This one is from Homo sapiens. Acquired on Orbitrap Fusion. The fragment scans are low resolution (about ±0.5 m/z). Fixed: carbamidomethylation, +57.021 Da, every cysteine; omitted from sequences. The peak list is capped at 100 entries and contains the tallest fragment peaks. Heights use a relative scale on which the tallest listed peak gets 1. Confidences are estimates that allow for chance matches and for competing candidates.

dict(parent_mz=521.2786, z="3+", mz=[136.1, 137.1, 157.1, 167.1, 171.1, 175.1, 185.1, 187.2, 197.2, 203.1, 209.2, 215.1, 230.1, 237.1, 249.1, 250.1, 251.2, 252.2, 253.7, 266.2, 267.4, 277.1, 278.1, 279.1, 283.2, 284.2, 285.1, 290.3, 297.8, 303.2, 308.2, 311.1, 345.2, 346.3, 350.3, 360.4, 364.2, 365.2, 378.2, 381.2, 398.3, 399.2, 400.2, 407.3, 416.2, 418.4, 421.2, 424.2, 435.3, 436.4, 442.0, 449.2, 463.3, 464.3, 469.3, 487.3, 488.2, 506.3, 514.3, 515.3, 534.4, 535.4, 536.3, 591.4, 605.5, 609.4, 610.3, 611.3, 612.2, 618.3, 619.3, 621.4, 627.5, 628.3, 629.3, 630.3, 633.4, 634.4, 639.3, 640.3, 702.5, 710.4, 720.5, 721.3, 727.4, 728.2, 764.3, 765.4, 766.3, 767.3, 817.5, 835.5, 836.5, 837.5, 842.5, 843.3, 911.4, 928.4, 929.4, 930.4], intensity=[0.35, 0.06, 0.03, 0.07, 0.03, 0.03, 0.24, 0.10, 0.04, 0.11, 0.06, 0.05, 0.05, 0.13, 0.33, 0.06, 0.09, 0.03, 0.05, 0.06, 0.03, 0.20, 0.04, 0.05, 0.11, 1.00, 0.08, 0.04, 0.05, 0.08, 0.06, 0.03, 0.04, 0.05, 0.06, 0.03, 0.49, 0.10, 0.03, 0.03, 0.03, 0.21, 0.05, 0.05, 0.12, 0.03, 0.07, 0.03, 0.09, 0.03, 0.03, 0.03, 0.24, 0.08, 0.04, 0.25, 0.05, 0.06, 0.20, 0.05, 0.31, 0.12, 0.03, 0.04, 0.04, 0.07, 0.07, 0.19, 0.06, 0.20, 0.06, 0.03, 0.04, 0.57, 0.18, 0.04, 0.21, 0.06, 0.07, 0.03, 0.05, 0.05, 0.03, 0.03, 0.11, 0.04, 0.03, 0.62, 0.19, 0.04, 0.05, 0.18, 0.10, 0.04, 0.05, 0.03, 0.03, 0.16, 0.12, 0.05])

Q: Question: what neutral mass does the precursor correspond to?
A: 1560.814 Da [(m/z − 1.00728) × 3].

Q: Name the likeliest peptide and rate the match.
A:
1) LLHVAVSDVNDDVR(+10) (high)

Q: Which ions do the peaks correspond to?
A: y1 at 185.1 | b2-18 at 209.2 | y2-18 at 266.2 | y2 at 284.2 | b3-18 at 346.3 | b3 at 364.2 | b3 M+1 at 365.2 | y3-18 at 381.2 | y3 at 399.2 | y3 M+1 at 400.2 | a4 at 435.3 | b4 at 463.3 | b4 M+1 at 464.3 | y4 at 514.3 | y4 M+1 at 515.3 | b5 at 534.4 | b5 M+1 at 535.4 | y5-17 at 611.3 | y5-17 M+1 at 612.2 | y5 at 628.3 | y5 M+1 at 629.3 | b6 at 633.4 | b6 M+1 at 634.4 | b7 at 720.5 | y6 at 727.4 | y6 M+1 at 728.2 | b8 at 835.5 | b8 M+1 at 836.5 | y7 at 842.5 | y7 M+1 at 843.3

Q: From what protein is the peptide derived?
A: 26S proteasome non-ATPase regulatory subunit 1 (PSMD1, Q99460), residues 602 to 615.

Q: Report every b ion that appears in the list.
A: b3, b4, b5, b6, b7 and b8.